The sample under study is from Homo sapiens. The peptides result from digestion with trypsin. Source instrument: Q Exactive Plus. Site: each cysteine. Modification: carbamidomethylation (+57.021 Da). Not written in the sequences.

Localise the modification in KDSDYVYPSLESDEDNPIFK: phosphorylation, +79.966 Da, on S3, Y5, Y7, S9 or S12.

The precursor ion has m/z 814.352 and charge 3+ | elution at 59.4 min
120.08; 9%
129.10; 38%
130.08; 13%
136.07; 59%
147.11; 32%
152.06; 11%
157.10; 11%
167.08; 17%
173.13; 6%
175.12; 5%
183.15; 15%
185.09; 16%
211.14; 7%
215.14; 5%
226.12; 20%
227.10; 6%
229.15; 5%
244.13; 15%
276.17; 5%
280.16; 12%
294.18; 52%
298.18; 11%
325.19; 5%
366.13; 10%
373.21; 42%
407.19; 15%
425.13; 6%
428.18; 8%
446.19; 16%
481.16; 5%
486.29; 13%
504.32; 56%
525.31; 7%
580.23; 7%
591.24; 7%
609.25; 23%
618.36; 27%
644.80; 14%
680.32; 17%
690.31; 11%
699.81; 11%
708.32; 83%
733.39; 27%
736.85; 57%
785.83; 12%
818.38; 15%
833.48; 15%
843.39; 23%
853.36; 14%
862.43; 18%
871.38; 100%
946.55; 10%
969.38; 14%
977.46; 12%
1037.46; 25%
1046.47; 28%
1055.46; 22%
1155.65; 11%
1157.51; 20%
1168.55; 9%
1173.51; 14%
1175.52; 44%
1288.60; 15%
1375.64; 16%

The site that agrees with b9+ at 1055.46 and b10+ at 1168.55 is S12 and not S9. There is a fit between y13++ at 785.83, b7+ at 871.38 and b9+ at 1055.46 and S12, and none between y13++ at 785.83, b7+ at 871.38 and b9+ at 1055.46 and Y7. The modification must be on S12, not on Y5, to fit b5+ at 609.25, b6+ at 708.32 and b7+ at 871.38. S12 carries the modification: KDSDYVYPSLES[+79.9663]DEDNPIFK.

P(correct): 99%
Labelled peaks:
imm. F 120.08
y1-H2O+ 129.10
y1-NH3+ 130.08
imm. Y 136.07
y1+ 147.11
internal PS-CO 157.10
internal PS-H2O 167.08
internal PI-CO 183.15
internal PS 185.09
internal PI 211.14
b2-H2O+ 226.12
b2-NH3+ 227.10
b2+ 244.13
y2-H2O+ 276.17
internal PSL-H2O 280.16
y2+ 294.18
internal PSL 298.18
internal NPI 325.19
internal SDY 366.13
b4-H2O+ 428.18
b4+ 446.19
internal DSDY 481.16
y4+ 504.32
b5-H2O+ 591.24
b5+ 609.25
y5+ 618.36
y11-H3PO4++ 644.80
a6+ 680.32
b6-H2O+ 690.31
b6+ 708.32
y6+ 733.39
y13-H3PO4++ 736.85
y13++ 785.83
y14-H3PO4++ 818.38
a7+ 843.39
b7-H2O+ 853.36
y7+ 862.43
b7+ 871.38
b16++ 969.38
y8+ 977.46
b9-H2O+ 1037.46
y9-H3PO4+ 1046.47
b9+ 1055.46
b10+ 1168.55
y10-H3PO4+ 1175.52
y11-H3PO4+ 1288.60
y12-H3PO4+ 1375.64